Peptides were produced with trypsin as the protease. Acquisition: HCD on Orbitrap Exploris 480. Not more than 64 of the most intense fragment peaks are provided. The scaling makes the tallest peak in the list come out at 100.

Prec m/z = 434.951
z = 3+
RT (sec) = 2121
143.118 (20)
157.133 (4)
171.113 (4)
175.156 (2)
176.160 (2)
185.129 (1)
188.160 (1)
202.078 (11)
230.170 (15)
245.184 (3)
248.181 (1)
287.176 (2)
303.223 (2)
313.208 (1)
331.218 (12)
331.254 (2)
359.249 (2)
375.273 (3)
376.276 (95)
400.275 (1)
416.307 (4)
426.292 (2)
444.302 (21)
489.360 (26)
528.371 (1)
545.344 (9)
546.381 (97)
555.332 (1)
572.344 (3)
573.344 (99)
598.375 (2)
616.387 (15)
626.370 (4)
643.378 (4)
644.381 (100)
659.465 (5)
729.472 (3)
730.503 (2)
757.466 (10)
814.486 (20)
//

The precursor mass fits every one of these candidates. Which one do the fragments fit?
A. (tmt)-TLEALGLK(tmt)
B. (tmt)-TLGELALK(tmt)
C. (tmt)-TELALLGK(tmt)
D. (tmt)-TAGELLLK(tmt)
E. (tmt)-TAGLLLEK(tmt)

A

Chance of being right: 99%
Annotation:
m/z 644.381: b4
m/z 573.344: b3
m/z 546.381: y3
m/z 376.276: y1
m/z 489.360: y2
m/z 444.302: b2
m/z 143.118: LG-CO internal
m/z 814.486: b6
m/z 230.170: cleaved tag
m/z 616.387: a4
m/z 331.218: b1
m/z 757.466: b5
m/z 545.344: a3
m/z 659.465: y4
m/z 171.113: LG internal
m/z 626.370: b4-H2O
m/z 416.307: a2
m/z 157.133: AL-CO internal
m/z 729.472: a5
m/z 245.184: y2++
m/z 359.249: y1-NH3
m/z 303.223: a1
m/z 426.292: b2-H2O
m/z 730.503: y5
m/z 555.332: b3-H2O
m/z 528.371: y3-H2O
m/z 185.129: AL internal